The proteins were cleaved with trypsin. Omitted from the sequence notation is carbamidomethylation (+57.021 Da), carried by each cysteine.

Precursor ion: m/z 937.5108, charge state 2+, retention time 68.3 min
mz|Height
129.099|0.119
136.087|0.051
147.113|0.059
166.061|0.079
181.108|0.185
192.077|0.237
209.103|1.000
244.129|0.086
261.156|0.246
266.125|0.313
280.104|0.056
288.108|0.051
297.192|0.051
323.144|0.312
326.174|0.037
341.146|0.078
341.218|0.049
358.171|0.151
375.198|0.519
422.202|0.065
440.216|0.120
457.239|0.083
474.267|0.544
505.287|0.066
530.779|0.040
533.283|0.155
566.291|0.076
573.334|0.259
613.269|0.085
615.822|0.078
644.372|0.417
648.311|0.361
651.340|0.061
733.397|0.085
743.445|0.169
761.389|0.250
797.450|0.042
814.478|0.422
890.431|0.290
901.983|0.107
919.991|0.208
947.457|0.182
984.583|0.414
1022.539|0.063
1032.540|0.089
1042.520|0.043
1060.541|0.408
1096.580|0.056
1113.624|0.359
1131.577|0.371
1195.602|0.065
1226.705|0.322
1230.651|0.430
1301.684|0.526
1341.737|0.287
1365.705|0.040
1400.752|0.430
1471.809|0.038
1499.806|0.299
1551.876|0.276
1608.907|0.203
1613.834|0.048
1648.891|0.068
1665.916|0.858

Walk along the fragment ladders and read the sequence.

The precursor ion (m/z 937.5108, charge 2+) has a neutral mass of 1873.007 Da.

y ladder as read from the C-terminus, with water plus a proton (19.018) as the base:
y1 147.113: +128.095 = K
y2 261.156: +114.043 = N
y3 375.198: +114.042 = N
y4 474.267: +99.069 = V
y5 573.334: +99.067 = V
y6 644.372: +71.038 = A
y7 743.445: +99.073 = V
y8 814.478: +71.033 = A
y10 984.583: +170.105 = a mass that would fit A + V, or G + L/I
y11 1113.624: +129.041 = E
y12 1226.705: +113.081 = L/I
y13 1341.737: +115.032 = D
y15 1551.876: +210.139 = a mass that would fit L/I + P
y16 1608.907: +57.031 = G
y17 1665.916: +57.009 = G
The whole peptide (MH+) lies 208.10 above the last y ion, matching a mass that would fit A + H

b series from the N-terminal end, starting value H+ (1.007):
b2 209.103: +208.096 = a mass that would fit A + H
b3 266.125: +57.022 = G
b4 323.144: +57.019 = G
b6 533.283: +210.139 = a mass that would fit L/I + P
b7 648.311: +115.028 = D
b8 761.389: +113.078 = L/I
b9 890.431: +129.042 = E
b10 947.457: +57.026 = G
b11 1060.541: +113.084 = L/I
b12 1131.577: +71.036 = A
b13 1230.651: +99.074 = V
b14 1301.684: +71.033 = A
b15 1400.752: +99.068 = V
b16 1499.806: +99.054 = V
The gap from the last b ion to the whole peptide (MH+, less water) is 356.20, which corresponds to unidentified residues

Sequence with mass gaps: <gap 208.096>GG<gap 210.139>DLEGLAVAVVNNK. L stands for leucine or isoleucine, which have the same mass.

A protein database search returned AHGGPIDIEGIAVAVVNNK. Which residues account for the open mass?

AH weighs 208.096, for the gap of 208.096.
PI weighs 210.137, for the gap of 210.139.
Its calculated mass is 1873.006 Da, and the precursor gives 1873.007.

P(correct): 0.99
Fragment assignments: y1 at 147.113, a2 at 181.108, b2 at 209.103, y2-NH3 at 244.129, y2 at 261.156, b3 at 266.125, b4 at 323.144, internal-GIAV at 341.218, y3-NH3 at 358.171, y3 at 375.198, y4-NH3 at 457.239, y4 at 474.267, a6 at 505.287, b11++ at 530.779, b6 at 533.283, b12++ at 566.291, y5 at 573.334, b13++ at 615.822, y6 at 644.372, b7 at 648.311, b14++ at 651.340, a8 at 733.397, y7 at 743.445, b8 at 761.389, y8-NH3 at 797.450, y8 at 814.478, b9 at 890.431, y18++ at 901.983, b10 at 947.457, y10 at 984.583, a11 at 1032.540, b11-H2O at 1042.520, b11 at 1060.541, y11 at 1113.624, b12 at 1131.577, y12 at 1226.705, b13 at 1230.651, b14 at 1301.684, y13 at 1341.737, b15 at 1400.752, b16 at 1499.806, y15 at 1551.876, y16 at 1608.907, y17-NH3 at 1648.891, y17 at 1665.916